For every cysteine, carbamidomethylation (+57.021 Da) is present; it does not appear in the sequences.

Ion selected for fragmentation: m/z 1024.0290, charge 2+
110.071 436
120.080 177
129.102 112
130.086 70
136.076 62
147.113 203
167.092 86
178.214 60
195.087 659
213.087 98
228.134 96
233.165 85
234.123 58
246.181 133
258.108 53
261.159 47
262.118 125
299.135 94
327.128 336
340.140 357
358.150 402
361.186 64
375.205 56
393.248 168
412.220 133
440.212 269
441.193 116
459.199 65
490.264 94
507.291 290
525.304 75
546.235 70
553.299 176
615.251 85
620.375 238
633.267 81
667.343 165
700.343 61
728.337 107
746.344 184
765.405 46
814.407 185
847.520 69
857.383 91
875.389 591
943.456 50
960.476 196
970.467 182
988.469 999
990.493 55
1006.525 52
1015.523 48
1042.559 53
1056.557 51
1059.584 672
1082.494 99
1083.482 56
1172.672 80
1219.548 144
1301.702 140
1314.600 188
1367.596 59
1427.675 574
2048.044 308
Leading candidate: HGYTSSLELPDNILNFVK (confidence 99%)
Elemental formula: C93H143N23O29 | Monoisotopic mass: 2046.0422 Da | Backbone bonds with an ion: 14 of 17 | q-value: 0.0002 | Precursor neutral mass: 2046.043 Da
Interpreted peaks:
147.113	y1
246.181	y2
393.248	y3
507.291	y4
620.375	y5
1059.584	y9
1172.672	y10
1301.702	y11
195.087	b2
358.150	b3
459.199	b4
546.235	b5
633.267	b6
746.344	b7
875.389	b8
988.469	b9
1314.600	b12
1427.675	b13
129.102	y1-H2O
130.086	y1-NH3
490.264	y4-NH3
1042.559	y9-NH3
340.140	b3-H2O
441.193	b4-H2O
615.251	b6-H2O
728.337	b7-H2O
857.383	b8-H2O
970.467	b9-H2O
167.092	a2
960.476	a9
1015.523	precursor-NH3++
213.087	internal PD
228.134	internal NI
234.123	internal NF-CO
262.118	internal NF
327.128	internal PDN
361.186	internal NFV
375.205	internal LNF
440.212	internal LPDN
553.299	internal PDNIL
667.343	internal PDNILN
110.071	Imm-H
120.080	Imm-F
136.076	Imm-Y

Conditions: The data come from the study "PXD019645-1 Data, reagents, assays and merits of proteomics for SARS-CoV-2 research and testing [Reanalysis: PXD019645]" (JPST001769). Protease: trypsin. Instrument for these spectra: Orbitrap Fusion Lumos.